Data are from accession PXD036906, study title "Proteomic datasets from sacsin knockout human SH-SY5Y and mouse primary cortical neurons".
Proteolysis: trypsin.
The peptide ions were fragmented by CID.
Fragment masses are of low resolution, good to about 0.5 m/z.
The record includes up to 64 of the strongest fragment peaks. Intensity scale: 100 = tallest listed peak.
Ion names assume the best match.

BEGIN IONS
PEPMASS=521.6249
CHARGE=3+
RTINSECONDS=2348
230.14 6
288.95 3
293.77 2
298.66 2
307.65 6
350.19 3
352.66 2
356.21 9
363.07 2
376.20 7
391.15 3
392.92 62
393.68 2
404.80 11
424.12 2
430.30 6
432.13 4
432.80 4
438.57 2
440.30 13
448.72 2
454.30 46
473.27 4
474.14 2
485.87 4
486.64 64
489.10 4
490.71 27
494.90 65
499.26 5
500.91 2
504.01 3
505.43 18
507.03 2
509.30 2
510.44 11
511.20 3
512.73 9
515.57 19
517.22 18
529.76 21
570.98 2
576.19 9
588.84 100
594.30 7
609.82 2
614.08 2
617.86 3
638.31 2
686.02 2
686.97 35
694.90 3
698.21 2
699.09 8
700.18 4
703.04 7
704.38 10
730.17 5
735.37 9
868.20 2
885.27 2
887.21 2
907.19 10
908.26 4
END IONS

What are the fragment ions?
454.30 is b2-18 | 529.76 is b7^2 | 515.57 is parent-18^3 | 505.43 is y2 | 704.38 is y4 | 576.19 is y3 | 594.30 is b8^2 | 376.20 is y1 | 430.30 is b5^2 | 432.80 is y5^2 | 350.19 is b4^2 | 352.66 is y4^2

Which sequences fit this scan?
[TMT6plex]-LEVQC[Carbamidomethyl]QAEK[TMT6plex]
Chance of being right: 0.98